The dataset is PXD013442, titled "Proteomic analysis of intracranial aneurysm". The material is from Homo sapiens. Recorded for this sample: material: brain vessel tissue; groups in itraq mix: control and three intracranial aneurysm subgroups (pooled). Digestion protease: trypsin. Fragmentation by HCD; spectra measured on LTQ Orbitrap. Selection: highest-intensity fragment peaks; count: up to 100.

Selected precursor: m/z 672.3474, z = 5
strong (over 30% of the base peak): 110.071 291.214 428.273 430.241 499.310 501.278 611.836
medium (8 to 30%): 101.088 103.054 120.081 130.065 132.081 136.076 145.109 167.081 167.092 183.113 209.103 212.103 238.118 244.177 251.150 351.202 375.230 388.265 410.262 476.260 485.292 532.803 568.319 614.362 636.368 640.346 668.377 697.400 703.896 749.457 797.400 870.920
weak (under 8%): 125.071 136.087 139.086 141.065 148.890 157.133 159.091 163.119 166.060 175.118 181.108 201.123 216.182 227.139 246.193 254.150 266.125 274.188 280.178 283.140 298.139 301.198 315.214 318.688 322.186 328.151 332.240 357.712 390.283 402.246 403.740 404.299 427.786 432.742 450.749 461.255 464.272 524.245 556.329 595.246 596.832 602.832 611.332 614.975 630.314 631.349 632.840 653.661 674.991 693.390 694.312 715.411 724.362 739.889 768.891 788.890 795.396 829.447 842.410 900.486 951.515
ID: [iTRAQ4plex]-VADALTNAVAH[Carbamidomethyl]VDDM[Oxidation]PNALSALSDLHAHK[iTRAQ4plex] (65%) / [iTRAQ4plex]-VADALTNAVAH[Carbamidomethyl]VDDMP[Oxidation]NALSALSDLHAHK[iTRAQ4plex] (5%)
Observed mass: 3356.701 Da
Fragment annotation for the leading candidate: 291.214 is y1+ | 430.241 is b3+ | 428.273 is y2+ | 499.310 is y3+ | 501.278 is b4+ | 611.836 is y10++ | 110.071 is imm H | 614.362 is b5+ | 145.109 is tag ion | 636.368 is y4+ | 797.400 is b14++ | 476.260 is y7++ | 410.262 is y2-H2O+ | 668.377 is y11++ | 697.400 is b6-H2O+ | 532.803 is y8++ | 209.103 is HA internal | 251.150 is LH internal | 212.103 is PN internal | 568.319 is y9++ | 749.457 is y5+ | 244.177 is b1+ | 703.896 is y12++ | 375.230 is y5++ | 183.113 is LS-H2O internal | 870.920 is b15++ | 739.889 is b13++ | 602.832 is y10-H2O++ | 283.140 is PNA internal | 402.246 is a3+ | 181.108 is HA-CO internal | 715.411 is b6+ | 315.214 is b2+ | 201.123 is LS internal | 216.182 is a1+ | 322.186 is LHA internal | 432.742 is y6++ | 632.840 is b11++ | 951.515 is y7+ | 266.125 is AH[Carbamidomethyl] internal | 318.688 is y4++ | 274.188 is y1-NH3+ | 900.486 is b8+ | 829.447 is b7+ | 788.890 is b14-NH3++